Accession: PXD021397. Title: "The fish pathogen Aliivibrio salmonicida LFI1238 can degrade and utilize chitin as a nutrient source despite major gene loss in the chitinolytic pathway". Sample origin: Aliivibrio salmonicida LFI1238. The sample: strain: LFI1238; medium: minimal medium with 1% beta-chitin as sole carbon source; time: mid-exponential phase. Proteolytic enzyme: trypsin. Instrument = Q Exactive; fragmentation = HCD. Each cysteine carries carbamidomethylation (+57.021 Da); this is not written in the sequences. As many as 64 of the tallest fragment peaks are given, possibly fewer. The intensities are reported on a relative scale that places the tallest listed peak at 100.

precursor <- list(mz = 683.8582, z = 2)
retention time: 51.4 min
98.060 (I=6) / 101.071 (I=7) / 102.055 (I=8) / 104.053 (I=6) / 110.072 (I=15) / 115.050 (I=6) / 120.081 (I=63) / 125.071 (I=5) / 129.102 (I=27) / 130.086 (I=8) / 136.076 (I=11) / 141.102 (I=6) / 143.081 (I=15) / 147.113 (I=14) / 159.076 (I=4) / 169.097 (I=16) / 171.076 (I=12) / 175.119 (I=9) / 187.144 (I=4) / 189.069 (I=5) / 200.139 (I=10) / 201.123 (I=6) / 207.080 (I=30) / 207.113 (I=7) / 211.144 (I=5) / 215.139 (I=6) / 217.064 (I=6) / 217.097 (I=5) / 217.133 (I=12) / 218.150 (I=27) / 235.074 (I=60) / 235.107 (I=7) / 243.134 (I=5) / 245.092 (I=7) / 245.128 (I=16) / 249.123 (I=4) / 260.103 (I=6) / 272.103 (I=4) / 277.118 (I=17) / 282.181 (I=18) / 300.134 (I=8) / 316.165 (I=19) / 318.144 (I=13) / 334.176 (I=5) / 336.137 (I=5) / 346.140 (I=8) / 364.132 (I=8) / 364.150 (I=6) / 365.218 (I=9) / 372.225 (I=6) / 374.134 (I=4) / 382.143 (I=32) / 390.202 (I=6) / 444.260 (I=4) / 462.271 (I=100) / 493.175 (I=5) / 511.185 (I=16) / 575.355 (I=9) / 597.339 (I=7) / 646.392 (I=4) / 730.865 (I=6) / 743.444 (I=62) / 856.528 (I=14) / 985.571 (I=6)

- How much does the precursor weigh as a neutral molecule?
  1365.702 Da, i.e. (m/z − 1.00728) × 2.

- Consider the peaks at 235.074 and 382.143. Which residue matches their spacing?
  The observed gap, 147.069, agrees with the residue mass of phenylalanine (F), 147.068.

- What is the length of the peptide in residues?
  The peptide is 12 residues long.

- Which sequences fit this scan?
  M[Oxidation]SFELPALPFAK
Confidence: near certain, 99%

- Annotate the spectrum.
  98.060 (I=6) ? / 101.071 (I=7) ? / 102.055 (I=8) imm(E) / 104.053 (I=6) imm(M) / 110.072 (I=15) ? / 115.050 (I=6) ? / 120.081 (I=63) imm(F) / 125.071 (I=5) ? / 129.102 (I=27) y1-H2O / 130.086 (I=8) y1-NH3 / 136.076 (I=11) ? / 141.102 (I=6) internal PA-CO / 143.081 (I=15) ? / 147.113 (I=14) y1 / 159.076 (I=4) ? / 169.097 (I=16) internal PA / 171.076 (I=12) b2-CH4SO / 175.119 (I=9) ? / 187.144 (I=4) ? / 189.069 (I=5) ? / 200.139 (I=10) y2-H2O / 201.123 (I=6) y2-NH3 / 207.080 (I=30) a2 / 207.113 (I=7) internal SF-CO / 211.144 (I=5) internal LP / 215.139 (I=6) internal EL-CO / 217.064 (I=6) b2-H2O / 217.097 (I=5) internal SF-H2O / 217.133 (I=12) internal PF-CO / 218.150 (I=27) y2 / 235.074 (I=60) b2 / 235.107 (I=7) internal SF / 243.134 (I=5) internal EL / 245.092 (I=7) ? / 245.128 (I=16) internal PF / 249.123 (I=4) internal FE-CO / 260.103 (I=6) ? / 272.103 (I=4) ? / 277.118 (I=17) internal FE / 282.181 (I=18) internal LPA / 300.134 (I=8) ? / 316.165 (I=19) internal PFA / 318.144 (I=13) b3-CH4SO / 334.176 (I=5) ? / 336.137 (I=5) ? / 346.140 (I=8) internal SFE-H2O / 364.132 (I=8) b3-H2O / 364.150 (I=6) internal SFE / 365.218 (I=9) y3 / 372.225 (I=6) y7(2+) / 374.134 (I=4) ? / 382.143 (I=32) b3 / 390.202 (I=6) internal FEL / 444.260 (I=4) y4-H2O / 462.271 (I=100) y4 / 493.175 (I=5) b4-H2O / 511.185 (I=16) b4 / 575.355 (I=9) y5 / 597.339 (I=7) internal PALPFA / 646.392 (I=4) y6 / 730.865 (I=6) ? / 743.444 (I=62) y7 / 856.528 (I=14) y8 / 985.571 (I=6) y9